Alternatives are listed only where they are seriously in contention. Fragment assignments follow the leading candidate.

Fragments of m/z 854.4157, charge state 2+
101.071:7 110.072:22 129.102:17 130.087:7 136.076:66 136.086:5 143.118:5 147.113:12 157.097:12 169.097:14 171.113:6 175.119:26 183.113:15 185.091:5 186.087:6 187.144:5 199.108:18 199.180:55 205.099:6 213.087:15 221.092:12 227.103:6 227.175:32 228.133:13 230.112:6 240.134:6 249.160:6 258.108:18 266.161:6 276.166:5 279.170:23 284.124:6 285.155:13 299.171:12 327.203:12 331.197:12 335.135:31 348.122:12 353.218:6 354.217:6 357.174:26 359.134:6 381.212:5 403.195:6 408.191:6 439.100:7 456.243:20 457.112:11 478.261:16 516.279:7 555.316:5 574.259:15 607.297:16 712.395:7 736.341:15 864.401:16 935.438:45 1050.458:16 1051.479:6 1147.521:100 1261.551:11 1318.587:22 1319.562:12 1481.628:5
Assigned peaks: 101.071 is imm. Q | 136.076 is imm. Y | 175.119 is y1 | 185.091 is PD-CO internal | 199.180 is a2 | 213.087 is PD internal | 221.092 is YG internal | 227.175 is b2 | 230.112 is QE-CO internal | 258.108 is QE internal | 276.166 is y2 | 284.124 is PDA internal | 335.135 is YGN internal | 478.261 is y4 | 574.259 is y10²⁺ | 607.297 is y5 | 736.341 is y6 | 864.401 is y7 | 935.438 is y8 | 1050.458 is y9 | 1147.521 is y10 | 1261.551 is y11 | 1318.587 is y12 | 1481.628 is y13
Match: LLYGNPDAQEETTTR
Probability: 0.99
Precursor mass error: +3.3 ppm
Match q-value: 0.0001
Protein's organism: Neurospora crassa
Residues whose order the peaks leave open: none

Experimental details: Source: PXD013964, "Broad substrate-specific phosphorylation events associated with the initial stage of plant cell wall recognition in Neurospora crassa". Taxon: Neurospora crassa. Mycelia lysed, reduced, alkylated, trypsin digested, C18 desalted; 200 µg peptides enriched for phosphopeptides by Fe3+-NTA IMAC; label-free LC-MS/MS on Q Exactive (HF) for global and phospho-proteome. Experimental condition: strain: FGSC 2489; genotype: wild type; medium: Vogel's salts, pre-grown on 2% sucrose; treatment: glucomannodextrins; dose: 2 mM; time: 2 minute. The digest was prepared with trypsin.